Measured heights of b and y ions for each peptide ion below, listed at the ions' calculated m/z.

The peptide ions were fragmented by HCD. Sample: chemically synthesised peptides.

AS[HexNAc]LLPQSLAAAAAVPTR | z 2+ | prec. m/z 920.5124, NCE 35
    175.119 [3] "y1"
    373.219 [20] "y3"
    472.288 [6] "y4"
    543.325 [5] "y5"
    614.362 [8] "y6"
    626.854 [9] "y13(2+)"
    685.399 [11] "y7"
    756.436 [16] "y8"
    827.473 [21] "y9"
    940.557 [8] "y10"
    1027.589 [22] "y11"
    1155.648 [5] "y12"
    1252.701 [100] "y13"
    1365.785 [5] "y14"
    1478.869 [2] "y15"

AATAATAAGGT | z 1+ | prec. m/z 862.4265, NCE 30
    244.129 [65] "b3"
    305.146 [18] "y4"
    315.166 [98] "b4"
    386.203 [100] "b5"
    477.230 [22] "y6"
    487.251 [61] "b6"
    558.288 [67] "b7"
    629.325 [31] "b8"
    743.368 [14] "b10"

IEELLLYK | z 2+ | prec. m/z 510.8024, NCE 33
    147.113 [96] "y1"
    243.134 [96] "b2"
    310.176 [100] "y2"
    372.177 [66] "b3"
    423.260 [38] "y3"
    485.261 [30] "b4"

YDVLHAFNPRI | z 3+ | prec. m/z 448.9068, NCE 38
    132.102 [3] "y1"
    193.132 [2] "y3(2+)"
    279.098 [12] "b2"
    288.203 [3] "y2"
    314.658 [2] "b5(2+)"
    350.177 [1] "b6(2+)"
    378.166 [4] "b3"
    385.256 [30] "y3"
    427.735 [57] "y7(2+)"
    484.277 [6] "y8(2+)"
    499.299 [17] "y4"
    591.325 [3] "y10(2+)"
    646.367 [52] "y5"
    717.404 [100] "y6"
    854.463 [40] "y7"
    967.547 [8] "y8"

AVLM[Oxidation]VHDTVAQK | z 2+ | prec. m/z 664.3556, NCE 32
    147.113 [50] "y1"
    171.113 [69] "b2"
    275.171 [21] "y2"
    284.197 [50] "b3"
    346.208 [43] "y3"
    399.709 [19] "y7(2+)"
    431.232 [36] "b4"
    442.221 [7] "b8(2+)"
    445.277 [11] "y4"
    449.243 [11] "y8(2+)"
    491.755 [2] "b9(2+)"
    522.761 [40] "y9(2+)"
    527.273 [2] "b10(2+)"
    530.301 [13] "b5"
    546.325 [28] "y5"
    579.303 [100] "y10(2+)"
    591.303 [1] "b11(2+)"
    628.837 [12] "y11(2+)"
    661.352 [42] "y6"
    667.360 [11] "b6"
    782.387 [16] "b7"
    798.410 [92] "y7"
    883.434 [27] "b8"
    897.479 [53] "y8"
    982.503 [20] "b9"
    1044.514 [25] "y9"
    1053.540 [30] "b10"
    1157.598 [17] "y10"
    1181.598 [7] "b11"

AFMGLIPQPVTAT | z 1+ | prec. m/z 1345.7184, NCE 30
    292.150 [8] "y3"
    407.175 [6] "b4"
    488.271 [100] "y5"
    520.259 [21] "b5"
    616.330 [4] "y6"
    633.343 [18] "b6"
    713.383 [58] "y7"
    730.396 [3] "b7"
    826.467 [3] "y8"
    858.454 [5] "b8"

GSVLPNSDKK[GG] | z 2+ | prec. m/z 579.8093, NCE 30
    244.129 [25] "b3"
    261.156 [2] "y1"
    357.213 [6] "b4"
    389.251 [5] "y2"
    401.706 [25] "y6(2+)"
    458.248 [9] "y7(2+)"
    504.278 [2] "y3"
    591.310 [5] "y4"
    705.353 [6] "y5"
    802.405 [100] "y6"
    915.489 [9] "y7"

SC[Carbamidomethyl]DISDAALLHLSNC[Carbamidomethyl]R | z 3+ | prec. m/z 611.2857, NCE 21
    248.070 [29] "b2"
    363.097 [21] "b3"
    393.687 [2] "y6(2+)"
    449.193 [2] "y3"
    450.229 [1] "y7(2+)"
    476.181 [8] "b4"
    506.771 [2] "y8(2+)"
    536.225 [3] "y4"
    542.290 [3] "y9(2+)"
    577.809 [6] "y10(2+)"
    592.274 [3] "b11(2+)"
    635.322 [12] "y11(2+)"
    649.309 [3] "y5"
    678.838 [64] "y12(2+)"
    735.380 [25] "y13(2+)"
    786.368 [4] "y6"
    792.894 [100] "y14(2+)"
    872.909 [1] "y15(2+)"
    899.452 [1] "y7"